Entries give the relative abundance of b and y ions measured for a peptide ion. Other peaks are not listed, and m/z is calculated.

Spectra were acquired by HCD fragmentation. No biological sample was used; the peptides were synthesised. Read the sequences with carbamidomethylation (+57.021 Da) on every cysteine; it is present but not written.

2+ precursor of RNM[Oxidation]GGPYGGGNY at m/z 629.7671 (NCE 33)
182.081=310 <y(1)>
271.151=60 <b(2)>
296.124=190 <y(2)>
315.145=80 <b(6) 2+>
353.146=40 <y(3)>
396.677=70 <b(7) 2+>
418.187=100 <b(3)>
425.187=170 <b(8) 2+>
453.698=110 <b(9) 2+>
467.188=70 <y(5)>
475.208=100 <b(4)>
482.209=30 <b(10) 2+>
532.230=669 <b(5)>
539.230=20 <b(11) 2+>
629.282=100 <b(6)>
727.305=80 <y(7)>
792.346=999 <b(7)>
849.367=470 <b(8)>
906.389=290 <b(9)>
963.410=450 <b(10)>
1077.453=260 <b(11)>

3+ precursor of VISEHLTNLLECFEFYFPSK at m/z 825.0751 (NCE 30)
147.113=110 <y(1)>
213.160=70 <b(2)>
234.145=150 <y(2)>
331.198=999 <y(3)>
447.738=80 <b(8) 2+>
478.266=470 <y(4)>
504.280=130 <b(9) 2+>
560.822=30 <b(10) 2+>
566.293=60 <b(5)>
612.773=20 <y(9) 2+>
625.343=30 <b(11) 2+>
641.329=180 <y(5)>
679.377=120 <b(6)>
705.358=60 <b(12) 2+>
780.425=100 <b(7)>
788.398=280 <y(6)>
894.468=380 <b(8)>
917.440=330 <y(7)>
1007.552=659 <b(9)>
1064.509=220 <y(8)>
1120.636=180 <b(10)>
1224.539=190 <y(9)>
1249.679=200 <b(11)>
1353.582=180 <y(10)>
1409.709=50 <b(12)>

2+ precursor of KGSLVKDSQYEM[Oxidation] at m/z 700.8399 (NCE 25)
166.053=726 <y(1)>
295.096=545 <y(2)>
386.240=91 <b(4)>
458.159=272 <y(3)>
485.308=363 <b(5)>
613.403=182 <b(6)>
618.317=999 <b(11) 2+>
673.250=91 <y(5)>
728.430=182 <b(7)>
916.372=182 <y(7)>
943.521=182 <b(9)>
1106.584=272 <b(10)>
1235.627=272 <b(11)>
1272.578=182 <y(11)>

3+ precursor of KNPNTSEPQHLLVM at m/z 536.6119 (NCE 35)
150.058=999 <y(1)>
243.145=160 <b(2)>
249.127=220 <y(2)>
419.236=10 <y(7) 2+>
454.241=60 <b(4)>
555.289=70 <b(5)>
567.270=849 <b(10) 2+>
612.354=20 <y(5)>
623.812=629 <b(11) 2+>
642.321=50 <b(6)>
680.354=240 <b(12) 2+>
729.889=40 <b(13) 2+>
771.363=130 <b(7)>
837.465=70 <y(7)>
996.474=270 <b(9)>
1133.533=20 <b(10)>

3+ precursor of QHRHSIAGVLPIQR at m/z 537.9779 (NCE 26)
175.119=48 <y(1)>
257.161=166 <y(4) 2+>
313.703=71 <y(5) 2+>
323.662=71 <b(5) 2+>
380.204=166 <b(6) 2+>
415.723=166 <b(7) 2+>
444.233=238 <b(8) 2+>
493.768=357 <b(9) 2+>
513.314=999 <y(4)>
550.310=190 <b(10) 2+>
559.285=48 <b(4)>
626.398=333 <y(5)>
646.317=48 <b(5)>
673.904=71 <y(12) 2+>
725.467=71 <y(6)>
742.434=48 <y(13) 2+>
759.401=48 <b(6)>
782.488=404 <y(7)>
853.525=452 <y(8)>
966.609=48 <y(9)>
986.528=48 <b(9)>

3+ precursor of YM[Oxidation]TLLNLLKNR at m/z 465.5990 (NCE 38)
175.119=459 <y(1)>
265.674=54 <y(4) 2+>
289.162=297 <y(2)>
311.106=162 <b(2)>
322.216=81 <y(5) 2+>
379.238=189 <y(6) 2+>
412.154=81 <b(3)>
417.257=945 <y(3)>
435.780=297 <y(7) 2+>
492.322=135 <y(8) 2+>
525.238=54 <b(4)>
530.341=945 <y(4)>
643.425=567 <y(5)>
757.468=999 <y(6)>
870.552=756 <y(7)>
983.636=162 <y(8)>

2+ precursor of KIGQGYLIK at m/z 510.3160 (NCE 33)
147.113=513 <y(1)>
242.186=121 <b(2)>
260.197=229 <y(2)>
299.208=27 <b(3)>
324.179=13 <b(6) 2+>
373.281=121 <y(3)>
484.288=40 <b(5)>
536.344=40 <y(4)>
593.366=135 <y(5)>
647.351=229 <b(6)>
721.424=40 <y(6)>
760.435=391 <b(7)>
778.446=999 <y(7)>
873.519=121 <b(8)>
891.530=459 <y(8)>

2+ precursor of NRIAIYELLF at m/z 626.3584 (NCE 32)
166.086=160 <y(1)>
271.151=10 <b(2)>
279.170=150 <y(2)>
366.214=20 <b(6) 2+>
430.735=90 <b(7) 2+>
455.272=40 <b(4)>
487.277=10 <b(8) 2+>
568.357=190 <b(5)>
731.420=150 <b(6)>
860.462=999 <b(7)>
973.547=769 <b(8)>
1086.631=110 <b(9)>

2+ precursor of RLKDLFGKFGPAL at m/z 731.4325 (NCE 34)
132.102=57 <y(1)>
203.139=114 <y(2)>
270.192=57 <b(2)>
300.192=999 <y(3)>
357.213=457 <y(4)>
398.287=143 <b(3)>
479.795=200 <b(8) 2+>
504.282=200 <y(5)>
513.314=856 <b(4)>
553.329=314 <b(9) 2+>
581.840=457 <b(10) 2+>
626.398=143 <b(5)>
630.367=143 <b(11) 2+>
632.377=86 <y(6)>
665.885=485 <b(12) 2+>
689.398=114 <y(7)>
773.467=314 <b(6)>
830.488=342 <b(7)>
836.466=57 <y(8)>
949.551=143 <y(9)>
958.583=828 <b(8)>
1105.652=314 <b(9)>
1162.673=599 <b(10)>

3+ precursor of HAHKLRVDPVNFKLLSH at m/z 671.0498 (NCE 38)
156.077=999 <y(1)>
209.103=579 <b(2)>
243.109=320 <y(2)>
346.162=20 <b(3)>
356.193=70 <y(3)>
372.225=20 <b(6) 2+>
469.277=50 <y(4)>
474.257=10 <b(4)>
479.272=200 <b(8) 2+>
527.799=30 <b(9) 2+>
577.333=30 <b(10) 2+>
587.341=20 <b(5)>
597.372=20 <y(5)>
634.355=100 <b(11) 2+>
634.854=50 <y(11) 2+>
707.889=40 <b(12) 2+>
744.440=10 <y(6)>
771.936=30 <b(13) 2+>
828.478=30 <b(14) 2+>
858.483=10 <y(7)>
902.023=20 <y(15) 2+>
957.552=150 <y(8)>
1054.604=30 <y(9)>
1153.659=30 <b(10)>
1267.702=30 <b(11)>
1268.700=10 <y(11)>
1414.770=10 <b(12)>

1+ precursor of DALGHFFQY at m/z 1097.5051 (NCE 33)
187.071=20 <b(2)>
300.155=20 <b(3)>
310.140=40 <y(2)>
357.177=40 <b(4)>
494.236=999 <b(5)>
604.277=20 <y(4)>
641.304=849 <b(6)>
741.336=130 <y(5)>
788.373=350 <b(7)>
798.357=90 <y(6)>
911.441=30 <y(7)>
916.431=180 <b(8)>
982.478=30 <y(8)>

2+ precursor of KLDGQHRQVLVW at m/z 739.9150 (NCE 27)
205.097=50 <y(1)>
242.186=20 <b(2)>
304.166=60 <y(2)>
357.213=90 <b(3)>
482.260=30 <b(8) 2+>
531.794=210 <b(9) 2+>
542.293=10 <b(5)>
561.812=10 <y(9) 2+>
588.336=629 <b(10) 2+>
619.325=40 <y(10) 2+>
637.870=999 <b(11) 2+>
675.867=30 <y(11) 2+>
679.352=20 <b(6)>
800.478=30 <y(6)>
835.453=20 <b(7)>
937.537=40 <y(7)>
963.512=10 <b(8)>
1062.580=30 <b(9)>
1122.617=60 <y(9)>
1175.664=30 <b(10)>
1237.644=30 <y(10)>